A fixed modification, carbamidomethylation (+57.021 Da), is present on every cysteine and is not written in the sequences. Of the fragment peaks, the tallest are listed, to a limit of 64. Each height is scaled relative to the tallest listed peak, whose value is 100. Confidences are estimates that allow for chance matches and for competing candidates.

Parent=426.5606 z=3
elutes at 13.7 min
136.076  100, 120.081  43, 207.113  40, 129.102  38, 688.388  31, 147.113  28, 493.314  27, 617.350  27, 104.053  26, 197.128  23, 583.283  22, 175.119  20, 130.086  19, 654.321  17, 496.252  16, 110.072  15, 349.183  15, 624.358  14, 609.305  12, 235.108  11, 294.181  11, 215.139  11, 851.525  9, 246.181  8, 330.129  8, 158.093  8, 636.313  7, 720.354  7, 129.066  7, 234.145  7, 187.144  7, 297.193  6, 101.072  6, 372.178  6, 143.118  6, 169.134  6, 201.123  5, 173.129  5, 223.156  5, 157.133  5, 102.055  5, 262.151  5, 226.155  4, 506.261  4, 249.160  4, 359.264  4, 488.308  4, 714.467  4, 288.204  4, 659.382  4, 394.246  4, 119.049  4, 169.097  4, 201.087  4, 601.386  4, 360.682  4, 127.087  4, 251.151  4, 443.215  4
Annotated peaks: 175.119 y1 +R, 262.151 y2 +S, 349.183 y3 +S, 496.252 y4 +F, 583.283 y5 +S, 654.321 y6 +A, 226.155 b2 +KP, 297.193 b3 +A, 394.246 b4 +P, 493.314 b5 +V, 624.358 b6 +M, 158.093 y1-NH3, 636.313 y6-H2O, 104.053 immonium M, 120.081 immonium F
First choice: KPAPVMASFSSR
How sure: 0.99
Not ruled out: none close
Mods: none | Formula: C56H92N16O16S | Calculated mass: 1276.6598 Da | Mass error: +0.1 ppm | Explained intensity: 31% | Bonds covered: 10 of 11 | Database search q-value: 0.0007 | Measured neutral mass: 1276.660 Da | Residues the ladder does not order: K1-P2

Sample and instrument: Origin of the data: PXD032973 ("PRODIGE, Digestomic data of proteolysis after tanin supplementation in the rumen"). Sampled organism(s): Medicago x varia. Proteins were cut into peptides with trypsin.